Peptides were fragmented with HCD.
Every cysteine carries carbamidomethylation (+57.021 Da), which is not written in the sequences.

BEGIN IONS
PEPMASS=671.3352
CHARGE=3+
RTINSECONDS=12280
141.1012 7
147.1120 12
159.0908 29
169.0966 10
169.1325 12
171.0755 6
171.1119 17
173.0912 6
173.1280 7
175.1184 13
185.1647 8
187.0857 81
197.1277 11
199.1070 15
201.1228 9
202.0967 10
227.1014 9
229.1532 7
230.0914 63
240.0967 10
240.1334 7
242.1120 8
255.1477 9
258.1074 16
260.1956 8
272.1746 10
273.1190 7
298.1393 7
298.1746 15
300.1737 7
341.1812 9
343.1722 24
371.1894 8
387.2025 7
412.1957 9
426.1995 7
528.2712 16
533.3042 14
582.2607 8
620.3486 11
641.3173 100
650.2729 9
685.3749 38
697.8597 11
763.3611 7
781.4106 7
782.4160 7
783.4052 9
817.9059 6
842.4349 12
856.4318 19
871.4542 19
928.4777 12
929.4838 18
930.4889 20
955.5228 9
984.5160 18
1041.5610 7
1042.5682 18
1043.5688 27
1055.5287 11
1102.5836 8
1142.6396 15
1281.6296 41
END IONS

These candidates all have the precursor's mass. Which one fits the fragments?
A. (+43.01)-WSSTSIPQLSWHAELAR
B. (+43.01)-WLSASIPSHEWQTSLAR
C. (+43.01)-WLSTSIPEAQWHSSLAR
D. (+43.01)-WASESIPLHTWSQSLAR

(C)
b and y ions matched in the spectrum: 2 for A, 3 for B, 10 for C and 3 for D.

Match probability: 0.99
Identified fragments:
y1	175.1184
y5	533.3042
y7	856.4318
y9	1055.5287
y9(2+)	528.2712
y11	1281.6296
y11(2+)	641.3173
y12(2+)	697.8597
b1	230.0914
b2	343.1722
b3-H2O	412.1957
a1	202.0967
internal PEA	298.1393
internal SIP	298.1746
internal PEAQ	426.1995
W immonium	159.0908